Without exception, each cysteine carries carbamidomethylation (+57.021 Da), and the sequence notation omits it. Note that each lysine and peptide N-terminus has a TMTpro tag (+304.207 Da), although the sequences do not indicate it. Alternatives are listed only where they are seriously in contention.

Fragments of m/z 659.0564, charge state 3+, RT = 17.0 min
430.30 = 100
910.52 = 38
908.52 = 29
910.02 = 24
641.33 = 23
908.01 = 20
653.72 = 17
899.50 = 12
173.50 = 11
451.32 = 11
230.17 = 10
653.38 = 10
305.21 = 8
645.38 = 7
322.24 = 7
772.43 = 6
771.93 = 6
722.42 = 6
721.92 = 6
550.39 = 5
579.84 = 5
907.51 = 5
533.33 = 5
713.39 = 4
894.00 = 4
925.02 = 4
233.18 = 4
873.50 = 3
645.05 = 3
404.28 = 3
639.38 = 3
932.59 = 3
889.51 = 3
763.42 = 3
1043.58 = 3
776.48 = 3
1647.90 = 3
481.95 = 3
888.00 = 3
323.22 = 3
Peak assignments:
* 451.32 = y1 +K
* 550.39 = y2 +V
* 776.48 = y4 +PE
* 932.59 = y5 +R
* 579.84 = y7++ +PE
* 721.92 = y9++ +QR
* 404.28 = b1 +V
* 533.33 = b2 +E
* 1043.58 = b6
* 713.39 = b9++ +RPE
* 653.38 = prec-NH3+++
* 305.21 = whole tag
* 653.72 = prec-NH3+++ isotope
* 722.42 = y9++ isotope
Sequence: VEQRPERPEVK
Probability correct: 0.90
Elemental formula: C74[13C]14H149N21[15N]4O25
Calculated monoisotopic mass: 1974.1508 Da
Matched intensity: 21%
Bond coverage: 7 of 10
Source protein: Pleckstrin homology domain containing A6 (Plekha6, A0A8I6AI30)
Residues the ladder does not order: Q3-R4, P5-E6, P8-E9

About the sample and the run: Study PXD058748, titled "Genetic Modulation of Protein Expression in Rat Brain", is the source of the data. Derived from Rattus norvegicus. Sample conditions: material: whole brain. Digestion was done with trypsin. How were the spectra acquired? On Orbitrap Fusion, using HCD.